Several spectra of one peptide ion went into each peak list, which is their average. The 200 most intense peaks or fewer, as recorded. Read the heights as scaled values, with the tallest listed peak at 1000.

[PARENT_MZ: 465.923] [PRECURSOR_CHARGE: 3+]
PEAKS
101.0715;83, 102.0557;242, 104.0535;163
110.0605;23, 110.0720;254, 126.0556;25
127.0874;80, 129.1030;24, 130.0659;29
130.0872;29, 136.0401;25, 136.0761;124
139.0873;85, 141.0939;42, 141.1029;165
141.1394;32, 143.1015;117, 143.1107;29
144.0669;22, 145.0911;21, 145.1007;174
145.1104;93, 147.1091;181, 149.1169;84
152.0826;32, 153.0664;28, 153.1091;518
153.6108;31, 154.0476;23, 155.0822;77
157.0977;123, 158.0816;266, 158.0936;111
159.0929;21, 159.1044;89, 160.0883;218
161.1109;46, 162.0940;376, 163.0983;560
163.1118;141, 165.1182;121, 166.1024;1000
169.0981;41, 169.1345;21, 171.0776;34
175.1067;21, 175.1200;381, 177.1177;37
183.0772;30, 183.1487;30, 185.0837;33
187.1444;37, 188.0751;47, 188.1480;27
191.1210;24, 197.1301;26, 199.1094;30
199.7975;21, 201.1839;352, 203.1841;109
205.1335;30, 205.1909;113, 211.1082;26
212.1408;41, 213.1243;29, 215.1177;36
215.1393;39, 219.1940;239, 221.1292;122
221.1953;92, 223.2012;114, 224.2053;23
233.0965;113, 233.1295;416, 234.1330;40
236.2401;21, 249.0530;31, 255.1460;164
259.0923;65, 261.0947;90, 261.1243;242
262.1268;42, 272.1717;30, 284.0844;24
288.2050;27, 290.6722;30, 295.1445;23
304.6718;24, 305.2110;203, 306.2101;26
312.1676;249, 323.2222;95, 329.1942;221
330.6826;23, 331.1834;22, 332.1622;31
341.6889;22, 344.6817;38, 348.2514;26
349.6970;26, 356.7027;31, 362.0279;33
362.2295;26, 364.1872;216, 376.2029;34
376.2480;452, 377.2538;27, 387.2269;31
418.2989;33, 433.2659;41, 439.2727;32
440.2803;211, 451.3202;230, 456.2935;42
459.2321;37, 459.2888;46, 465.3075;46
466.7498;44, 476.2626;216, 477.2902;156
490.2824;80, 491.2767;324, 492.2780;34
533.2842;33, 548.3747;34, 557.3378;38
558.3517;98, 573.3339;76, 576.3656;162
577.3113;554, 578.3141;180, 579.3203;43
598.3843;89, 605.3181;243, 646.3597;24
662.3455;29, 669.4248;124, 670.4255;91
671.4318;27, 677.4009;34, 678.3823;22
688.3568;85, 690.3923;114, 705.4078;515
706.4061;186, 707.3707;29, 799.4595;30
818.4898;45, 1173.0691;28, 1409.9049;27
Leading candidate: (+304.21)-ADNTLTFGPR [high]
PTMs: an iTRAQ 8-plex tag on the N-terminus; Theoretical neutral mass: 1394.7461 Da; Matched intensity: 23%; Cleavages seen: 9 of 9; From protein: Large ribosomal subunit protein uL6 (rplF, P0AG55); Species: Escherichia coli
Interpreted peaks: y1-NH3 (158.0936); y1 (175.1200); y2-NH3 (255.1460); y2 (272.1717); tag ion (305.2110); tag ion isotope (306.2101); y3-NH3 (312.1676); y3 (329.1942); a1 (348.2514); b1 (376.2480); b1 isotope (377.2538); y4-NH3 (459.2321); y4 (476.2626); b2 (491.2767); b2 isotope (492.2780); y5 (577.3113); y5 isotope (578.3141); y5 2nd isotope (579.3203); b3 (605.3181); b4-H2O (688.3568); y6 (690.3923)

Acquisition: Organism of origin: Escherichia coli. MS/MS fragmentation: HCD.